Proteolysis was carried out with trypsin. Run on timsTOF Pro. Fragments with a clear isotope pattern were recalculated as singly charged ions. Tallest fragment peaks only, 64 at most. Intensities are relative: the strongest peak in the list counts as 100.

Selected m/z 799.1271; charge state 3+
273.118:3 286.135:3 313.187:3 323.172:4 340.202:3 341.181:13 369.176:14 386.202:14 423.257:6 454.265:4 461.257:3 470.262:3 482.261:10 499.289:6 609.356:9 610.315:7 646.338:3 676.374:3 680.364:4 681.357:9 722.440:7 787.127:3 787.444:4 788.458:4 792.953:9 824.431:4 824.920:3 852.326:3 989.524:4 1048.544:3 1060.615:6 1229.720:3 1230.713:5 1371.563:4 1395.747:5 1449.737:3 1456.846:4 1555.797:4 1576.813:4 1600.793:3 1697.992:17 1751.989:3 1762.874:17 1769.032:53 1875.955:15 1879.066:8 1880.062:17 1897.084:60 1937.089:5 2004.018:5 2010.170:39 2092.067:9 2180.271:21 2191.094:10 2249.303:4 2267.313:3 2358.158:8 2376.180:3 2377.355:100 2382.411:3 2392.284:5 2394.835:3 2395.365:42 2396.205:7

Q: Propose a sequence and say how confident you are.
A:
* QSGIIQALQNLGLSHILSVYLK: 0.99

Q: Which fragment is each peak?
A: 273.118 b3, 313.187 IQA internal, 369.176 b4-NH3, 386.202 b4, 423.257 y3, 482.261 b5-NH3, 499.289 b5, 609.356 y5, 610.315 b6-NH3, 680.364 b7-H2O, 681.357 b7-NH3, 722.440 y6, 792.953 y14++, 1229.720 y11, 1456.846 y13, 1697.992 y15, 1751.989 y16-NH3, 1769.032 y16, 1879.066 y17-H2O, 1880.062 y17-NH3, 1897.084 y17, 2010.170 y18, 2180.271 y20, 2267.313 y21, 2395.365 precursor

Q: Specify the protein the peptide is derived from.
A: Serine-protein kinase ATM (Atm, Q62388), residues 2067 to 2088.